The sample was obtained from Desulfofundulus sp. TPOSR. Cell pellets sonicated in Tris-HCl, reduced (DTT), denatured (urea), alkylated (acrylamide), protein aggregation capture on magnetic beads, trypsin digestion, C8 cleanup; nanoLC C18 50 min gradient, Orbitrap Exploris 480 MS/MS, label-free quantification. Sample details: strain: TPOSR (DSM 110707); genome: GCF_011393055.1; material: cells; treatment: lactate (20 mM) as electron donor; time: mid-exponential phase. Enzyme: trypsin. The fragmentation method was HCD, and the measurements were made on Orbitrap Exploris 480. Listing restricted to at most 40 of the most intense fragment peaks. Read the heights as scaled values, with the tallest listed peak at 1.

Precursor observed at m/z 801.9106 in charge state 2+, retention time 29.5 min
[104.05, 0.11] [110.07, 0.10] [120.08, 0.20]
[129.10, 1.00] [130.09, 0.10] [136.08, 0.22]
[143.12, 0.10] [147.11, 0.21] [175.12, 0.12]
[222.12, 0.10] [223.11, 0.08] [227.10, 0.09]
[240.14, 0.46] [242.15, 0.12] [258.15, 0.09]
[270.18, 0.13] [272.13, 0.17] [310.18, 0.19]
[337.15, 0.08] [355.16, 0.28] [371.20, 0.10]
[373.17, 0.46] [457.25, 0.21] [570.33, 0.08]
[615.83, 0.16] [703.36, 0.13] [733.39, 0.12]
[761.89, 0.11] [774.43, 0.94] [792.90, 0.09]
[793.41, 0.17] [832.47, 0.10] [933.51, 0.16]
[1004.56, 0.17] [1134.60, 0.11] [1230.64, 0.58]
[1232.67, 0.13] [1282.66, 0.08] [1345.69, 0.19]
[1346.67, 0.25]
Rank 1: EKDPEATVYIFYK (99%)
Modified residues: none | Formula: C76H111N15O23 | Precursor mass error: +5.6 ppm | Bonds covered: 10 of 12 | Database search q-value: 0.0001 | Source protein: Putative adenylylsulfate reductase-associated electron transfer protein QmoB (SAMN02745219_03060, A0A1M6L585) | Location: 330-342 | Residues the ladder does not order: E1-K2, P4-E5
Peak annotations:
[104.05, 0.11] [?] [110.07, 0.10] [?] [120.08, 0.20] [immonium F]
[129.10, 1.00] [y1-H2O] [130.09, 0.10] [y1-NH3] [136.08, 0.22] [immonium Y]
[143.12, 0.10] [?] [147.11, 0.21] [y1] [175.12, 0.12] [?]
[222.12, 0.10] [?] [223.11, 0.08] [?] [227.10, 0.09] [internal PE]
[240.14, 0.46] [b2-H2O] [242.15, 0.12] [?] [258.15, 0.09] [b2]
[270.18, 0.13] [?] [272.13, 0.17] [?] [310.18, 0.19] [y2]
[337.15, 0.08] [?] [355.16, 0.28] [b3-H2O] [371.20, 0.10] [?]
[373.17, 0.46] [b3] [457.25, 0.21] [y3] [570.33, 0.08] [y4]
[615.83, 0.16] [y10^2+] [703.36, 0.13] [?] [733.39, 0.12] [y5]
[761.89, 0.11] [?] [774.43, 0.94] [?] [792.90, 0.09] [p-H2O^2+]
[793.41, 0.17] [p-H2O^2+ 13C] [832.47, 0.10] [y6] [933.51, 0.16] [y7]
[1004.56, 0.17] [y8] [1134.60, 0.11] [?] [1230.64, 0.58] [y10]
[1232.67, 0.13] [?] [1282.66, 0.08] [?] [1345.69, 0.19] [y11]
[1346.67, 0.25] [?]